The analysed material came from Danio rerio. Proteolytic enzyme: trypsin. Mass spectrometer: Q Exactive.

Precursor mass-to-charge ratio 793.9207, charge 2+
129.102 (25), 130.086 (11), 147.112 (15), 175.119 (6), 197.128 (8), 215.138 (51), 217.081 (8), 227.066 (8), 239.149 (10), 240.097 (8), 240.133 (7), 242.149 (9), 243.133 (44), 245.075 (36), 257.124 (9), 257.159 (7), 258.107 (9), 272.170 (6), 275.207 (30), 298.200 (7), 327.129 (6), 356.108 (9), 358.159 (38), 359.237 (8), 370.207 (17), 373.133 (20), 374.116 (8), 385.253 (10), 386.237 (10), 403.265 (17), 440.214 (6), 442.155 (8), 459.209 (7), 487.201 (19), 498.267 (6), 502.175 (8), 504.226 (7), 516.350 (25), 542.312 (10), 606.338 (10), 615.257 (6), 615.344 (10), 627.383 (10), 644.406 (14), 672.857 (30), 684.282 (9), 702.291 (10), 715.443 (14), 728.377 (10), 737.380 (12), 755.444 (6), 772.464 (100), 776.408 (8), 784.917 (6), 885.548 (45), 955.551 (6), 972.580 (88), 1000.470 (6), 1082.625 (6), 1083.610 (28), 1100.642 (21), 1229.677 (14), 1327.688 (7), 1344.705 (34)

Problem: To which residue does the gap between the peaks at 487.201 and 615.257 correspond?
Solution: Peak-to-peak difference 128.056; matches glutamine (Q), residue mass 128.059.

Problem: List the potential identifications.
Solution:
1. IEDEQSLGAQLQKK (secure)

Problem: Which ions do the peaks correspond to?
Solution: 772.46 is y_7; 972.58 is y_9; 215.14 is a_2; 885.55 is y_8; 243.13 is b_2; 358.16 is b_3; 245.08 is internal ED; 1344.71 is y_12; 672.86 is y_12²⁺; 275.21 is y_2; 1083.61 is y_10-NH3; 129.10 is y_1-H2O; 516.35 is y_4; 1100.64 is y_10; 373.13 is internal DEQ; 487.20 is b_4; 403.27 is y_3; 370.21 is internal QLQ; 147.11 is y_1; 715.44 is y_6; 644.41 is y_5; 1229.68 is y_11; 737.38 is y_13²⁺; 130.09 is y_1-NH3; 606.34 is y_11-H2O²⁺; 702.29 is b_6; 385.25 is y_3-H2O; 542.31 is y_10-NH3²⁺; 627.38 is y_5-NH3; 386.24 is y_3-NH3; 615.34 is y_11²⁺; 728.38 is y_13-H2O²⁺; 356.11 is internal EDE-H2O; 257.12 is internal GAQ; 242.15 is internal QL; 684.28 is b_6-H2O; 258.11 is internal EQ; 227.07 is internal ED-H2O; 374.12 is internal EDE; 240.10 is internal EQ-H2O; 502.18 is internal EDEQ; 217.08 is internal ED-CO; 1327.69 is y_12-NH3; 459.21 is a_4; 257.16 is internal QK; 755.44 is y_7-NH3; 615.26 is b_5; 955.55 is y_9-NH3; 1082.63 is y_10-H2O; 784.92 is p-H2O²⁺